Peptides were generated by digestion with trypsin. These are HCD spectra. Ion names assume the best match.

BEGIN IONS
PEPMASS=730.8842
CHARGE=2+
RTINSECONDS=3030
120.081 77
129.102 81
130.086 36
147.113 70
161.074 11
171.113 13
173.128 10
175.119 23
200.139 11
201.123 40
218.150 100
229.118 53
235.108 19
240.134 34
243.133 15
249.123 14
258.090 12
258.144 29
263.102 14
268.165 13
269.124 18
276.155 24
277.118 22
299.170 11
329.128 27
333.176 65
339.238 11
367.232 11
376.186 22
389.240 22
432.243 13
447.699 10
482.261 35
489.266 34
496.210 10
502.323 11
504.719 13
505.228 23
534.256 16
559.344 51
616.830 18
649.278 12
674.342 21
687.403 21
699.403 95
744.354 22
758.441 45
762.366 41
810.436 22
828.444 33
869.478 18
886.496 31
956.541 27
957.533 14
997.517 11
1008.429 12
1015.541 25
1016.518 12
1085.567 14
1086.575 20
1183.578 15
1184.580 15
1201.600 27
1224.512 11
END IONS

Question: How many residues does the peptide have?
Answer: Number of residues: 13.

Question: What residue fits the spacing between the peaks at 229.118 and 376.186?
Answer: The observed gap, 147.068, agrees with the residue mass of phenylalanine (F), 147.068.

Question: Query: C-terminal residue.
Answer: Residue: lysine (K).

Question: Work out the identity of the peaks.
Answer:
120.081	immonium F
129.102	y1-H2O+
130.086	y1-NH3+
147.113	y1+
171.113	LG internal
200.139	y2-H2O+
201.123	a2+
218.150	y2+
229.118	b2+
235.108	DF-CO internal
240.134	EK-H2O internal
249.123	FE-CO internal
258.144	EK internal
263.102	DF internal
268.165	PLG internal
277.118	FE internal
333.176	y3+
367.232	PLGV internal
376.186	b3+
432.243	y4+
482.261	PLGVN[Deamidated] internal
489.266	y5+
505.228	b4+
534.256	FEKE internal
616.830	y11++
674.342	y12++
699.403	y7+
744.354	b6-H2O+
762.366	b6+
810.436	y8-H2O+
828.444	y8+
956.541	y9+

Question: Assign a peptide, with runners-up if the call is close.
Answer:
1) IDFEKEPLGVN[Deamidated]AK (0.99)

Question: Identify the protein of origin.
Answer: Cytoplasmic aconitate hydratase (ACO1, P21399), residues 568 to 580.

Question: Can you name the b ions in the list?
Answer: b2, b3, b4 and b6.